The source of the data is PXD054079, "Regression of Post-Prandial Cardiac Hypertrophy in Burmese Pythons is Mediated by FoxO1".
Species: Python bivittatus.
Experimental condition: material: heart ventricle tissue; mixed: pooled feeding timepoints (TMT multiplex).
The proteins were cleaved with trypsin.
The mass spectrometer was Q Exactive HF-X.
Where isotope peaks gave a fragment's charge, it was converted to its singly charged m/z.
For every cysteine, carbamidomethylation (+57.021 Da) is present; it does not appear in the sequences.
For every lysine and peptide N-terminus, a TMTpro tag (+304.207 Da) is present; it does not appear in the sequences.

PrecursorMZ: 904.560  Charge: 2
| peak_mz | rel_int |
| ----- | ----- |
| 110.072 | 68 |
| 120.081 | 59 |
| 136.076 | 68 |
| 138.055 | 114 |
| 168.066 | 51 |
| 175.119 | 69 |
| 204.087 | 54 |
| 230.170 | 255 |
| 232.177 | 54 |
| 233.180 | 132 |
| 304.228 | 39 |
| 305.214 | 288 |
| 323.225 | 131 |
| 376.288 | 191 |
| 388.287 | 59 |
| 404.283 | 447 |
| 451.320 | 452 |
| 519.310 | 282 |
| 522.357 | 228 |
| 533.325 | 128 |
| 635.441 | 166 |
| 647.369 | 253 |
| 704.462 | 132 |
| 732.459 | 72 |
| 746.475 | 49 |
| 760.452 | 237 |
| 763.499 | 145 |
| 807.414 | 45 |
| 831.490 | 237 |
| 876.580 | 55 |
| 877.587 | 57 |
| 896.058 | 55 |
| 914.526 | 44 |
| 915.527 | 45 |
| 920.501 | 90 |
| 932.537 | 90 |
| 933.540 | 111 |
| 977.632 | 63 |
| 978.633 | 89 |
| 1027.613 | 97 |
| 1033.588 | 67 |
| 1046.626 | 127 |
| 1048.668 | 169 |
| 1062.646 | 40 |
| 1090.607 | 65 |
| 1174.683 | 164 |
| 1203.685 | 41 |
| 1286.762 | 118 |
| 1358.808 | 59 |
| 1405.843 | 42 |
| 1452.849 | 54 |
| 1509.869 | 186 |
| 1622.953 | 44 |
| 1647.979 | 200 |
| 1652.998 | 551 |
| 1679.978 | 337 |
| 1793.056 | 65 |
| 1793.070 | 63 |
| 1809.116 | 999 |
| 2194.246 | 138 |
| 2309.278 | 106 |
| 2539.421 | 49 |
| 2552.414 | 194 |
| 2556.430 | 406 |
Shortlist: {"VENIATLQLAK": "very strong"}
Molecular formula: C69[13C]14H144N16[15N]4O23 | Monoisotopic mass: 1807.1064 Da | Matched intensity: 38% | Protein: Titin (TTN, A0A9F5I8Y1) | Location: 5213-5223 | Termini: one end was not made by the enzyme | Order not shown by the fragments: none
Fragment assignments:
| m/z | ion |
|---|---|
| 305.214 | whole tag |
| 376.288 | a1 |
| 404.283 | b1 |
| 451.320 | y1 |
| 522.357 | y2 |
| 533.325 | b2 |
| 635.441 | y3 |
| 647.369 | b3 |
| 732.459 | a4 |
| 746.475 | y4-NH3 |
| 760.452 | b4 |
| 763.499 | y4 |
| 831.490 | b5 |
| 876.580 | y5 |
| 877.587 | y5 13C |
| 914.526 | b6-H2O |
| 915.527 | b6-H2O 13C |
| 932.537 | b6 |
| 977.632 | y6 |
| 1027.613 | b7-H2O |
| 1048.668 | y7 |
| 1286.762 | b9 |